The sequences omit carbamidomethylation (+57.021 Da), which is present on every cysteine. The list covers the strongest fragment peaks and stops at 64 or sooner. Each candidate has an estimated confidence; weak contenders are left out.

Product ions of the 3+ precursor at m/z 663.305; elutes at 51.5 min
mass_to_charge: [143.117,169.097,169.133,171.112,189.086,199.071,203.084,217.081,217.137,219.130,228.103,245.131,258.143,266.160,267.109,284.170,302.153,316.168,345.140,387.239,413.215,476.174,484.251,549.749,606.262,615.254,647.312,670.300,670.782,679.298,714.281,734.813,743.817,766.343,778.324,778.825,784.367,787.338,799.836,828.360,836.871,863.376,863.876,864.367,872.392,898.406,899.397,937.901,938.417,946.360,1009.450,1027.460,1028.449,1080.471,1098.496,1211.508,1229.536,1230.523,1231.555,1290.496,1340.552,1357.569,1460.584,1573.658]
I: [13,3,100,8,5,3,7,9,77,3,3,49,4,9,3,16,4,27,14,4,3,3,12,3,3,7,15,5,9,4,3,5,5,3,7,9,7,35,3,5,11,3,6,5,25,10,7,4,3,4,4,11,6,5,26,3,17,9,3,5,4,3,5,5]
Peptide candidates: {"LMAVSEQMAENHYAEHK": 0.99}
Modified residues: none
Elemental formula: C84H130N24O28S2
Theoretical neutral mass: 1986.8928 Da
Backbone bonds with an ion: 15 of 16
Neutral mass: 1986.893 Da
Ion assignments:
217.137: a2
245.131: b2
787.338: y13^2+
316.168: b3
1098.496: y9
872.392: y15^2+
1229.536: y10
284.170: y2
647.312: y5
345.140: SEQ internal
143.117: AV-CO internal
484.251: y4
836.871: y14^2+
1027.460: y8
898.406: y7
778.825: y13-NH3^2+
266.160: y2-H2O
217.081: SE internal
670.782: y11-NH3^2+
171.112: AV internal
784.367: y6
778.324: y13-H2O^2+
203.084: MA internal
863.876: y15-NH3^2+
670.300: y11-H2O^2+
743.817: y12^2+
734.813: y12-H2O^2+
189.086: SE-CO internal
1080.471: y9-H2O
1573.658: y13
828.360: y14-NH3^2+
1340.552: y11-NH3
1009.450: y8-H2O
302.153: MAV internal
937.901: y16^2+
258.143: AVS internal
679.298: y11^2+
413.215: y3
863.376: y15-H2O^2+
549.749: y9^2+
606.262: y10-H2O^2+
1211.508: y10-H2O
1357.569: y11
267.109: EH internal
199.071: SE-H2O internal

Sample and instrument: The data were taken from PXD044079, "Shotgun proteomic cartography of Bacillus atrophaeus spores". Material from Bacillus atrophaeus ATCC 9372 was analysed. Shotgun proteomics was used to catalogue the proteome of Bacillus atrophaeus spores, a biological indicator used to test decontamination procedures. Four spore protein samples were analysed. The sample: strain: ATCC 9372; material: spores; extract: SDS-PAGE single band, trypsin digest. The protein sample was treated with trypsin for digestion. Note that the instrument was Q Exactive HF.